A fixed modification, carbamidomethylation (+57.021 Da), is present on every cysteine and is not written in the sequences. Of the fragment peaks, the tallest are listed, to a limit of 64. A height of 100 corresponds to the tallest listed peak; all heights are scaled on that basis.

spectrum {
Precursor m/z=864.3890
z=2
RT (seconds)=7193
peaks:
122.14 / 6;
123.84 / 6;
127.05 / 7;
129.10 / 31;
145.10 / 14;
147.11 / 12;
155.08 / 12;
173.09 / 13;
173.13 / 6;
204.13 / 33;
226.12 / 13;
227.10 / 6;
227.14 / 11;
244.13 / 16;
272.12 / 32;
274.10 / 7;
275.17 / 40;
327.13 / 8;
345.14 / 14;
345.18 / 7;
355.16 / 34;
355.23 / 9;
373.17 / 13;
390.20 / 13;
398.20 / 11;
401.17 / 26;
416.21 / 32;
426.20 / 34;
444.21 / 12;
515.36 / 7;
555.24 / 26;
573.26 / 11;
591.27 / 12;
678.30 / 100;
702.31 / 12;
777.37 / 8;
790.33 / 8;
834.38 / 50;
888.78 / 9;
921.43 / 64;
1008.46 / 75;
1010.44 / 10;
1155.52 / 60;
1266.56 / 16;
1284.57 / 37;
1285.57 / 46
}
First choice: ATN(deam)GVEFSSGVSSNDAGK
Est. probability: 98%
Molecular formula: C70H110N20O31
Monoisotopic mass: 1726.7646 Da
Mass error: -0.7 ppm
Share of listed intensity explained: 88%
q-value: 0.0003
Order taken from the database: A1-T2, N3-G4, S13-N14
Assigned peaks: y1-H2O (129.10); a2 (145.10); y1 (147.11); b2-H2O (155.08); b2 (173.09); y2 (204.13); internal-SGV-H2O (226.12); internal-SGV (244.13); internal-N(deam)GV (272.12); internal-TN(deam)G (274.10); y3 (275.17); b4-H2O (327.13); b4 (345.14); y4-NH3 (373.17); y4 (390.20); internal-N(deam)GVE (401.17); a5 (416.21); b5-H2O (426.20); b5 (444.21); b6-H2O (555.24); b6 (573.26); y6 (591.27); y7 (678.30); b7-H2O (702.31); y8 (777.37); b8-NH3 (790.33); y9 (834.38); y10 (921.43); y11 (1008.46); y12 (1155.52); y13-H2O (1266.56); y13 (1284.57); y13 iso1 (1285.57)

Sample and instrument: The sample comes from Trichoplax sp. H2. The digest was prepared with trypsin. Run on Q Exactive, fragmented with HCD.